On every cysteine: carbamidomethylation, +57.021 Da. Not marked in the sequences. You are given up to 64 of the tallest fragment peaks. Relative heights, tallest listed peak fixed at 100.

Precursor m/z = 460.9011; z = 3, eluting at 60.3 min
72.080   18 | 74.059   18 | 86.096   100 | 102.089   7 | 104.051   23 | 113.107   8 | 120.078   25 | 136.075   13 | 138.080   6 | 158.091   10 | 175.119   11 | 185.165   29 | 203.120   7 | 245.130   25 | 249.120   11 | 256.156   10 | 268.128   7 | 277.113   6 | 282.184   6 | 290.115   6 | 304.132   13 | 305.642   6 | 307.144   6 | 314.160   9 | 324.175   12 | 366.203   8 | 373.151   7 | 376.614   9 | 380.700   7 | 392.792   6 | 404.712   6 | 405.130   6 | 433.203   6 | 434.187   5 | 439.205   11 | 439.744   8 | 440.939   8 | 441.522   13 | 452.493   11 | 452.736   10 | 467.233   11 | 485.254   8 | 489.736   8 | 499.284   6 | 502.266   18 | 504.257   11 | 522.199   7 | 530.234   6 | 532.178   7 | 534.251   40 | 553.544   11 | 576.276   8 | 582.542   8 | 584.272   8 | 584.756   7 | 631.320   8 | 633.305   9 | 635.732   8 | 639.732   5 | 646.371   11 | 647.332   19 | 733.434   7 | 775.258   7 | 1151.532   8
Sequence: VIMSAMTITEER
Estimated confidence: 99%
Modified residues: none; Error: +1.9 ppm; Bond coverage: 6 of 11; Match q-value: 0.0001; Neutral mass: 1379.681 Da; Residues whose order the peaks leave open: V1-A5
Peak assignments:
72.08  V immonium
74.06  T immonium
86.10  L/I immonium
104.05  M immonium
158.09  y1-NH3
175.12  y1
185.17  a2
290.12  MSA internal
304.13  AMT internal
324.18  y5(2+)
433.20  y3
502.27  b5
534.25  y4
633.31  b6
647.33  y5

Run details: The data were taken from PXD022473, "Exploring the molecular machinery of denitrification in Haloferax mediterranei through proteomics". The material is from Haloferax mediterranei ATCC 33500. Recorded for this sample: strain: R-4 (ATCC 33500); material: membrane fraction (detergent micelles); genotype: wild type; treatment: anaerobic with 50 mM nitrate (denitrifying); time: 6 days anaerobic incubation; medium: 20% salt water with 0.5% yeast extract; extract: Triton X-100 solubilised membrane proteins; method: reversed-phase peptide LC, positive ESI QTOF, Auto MS/MS. The protease here was trypsin. Dissociation method: CID.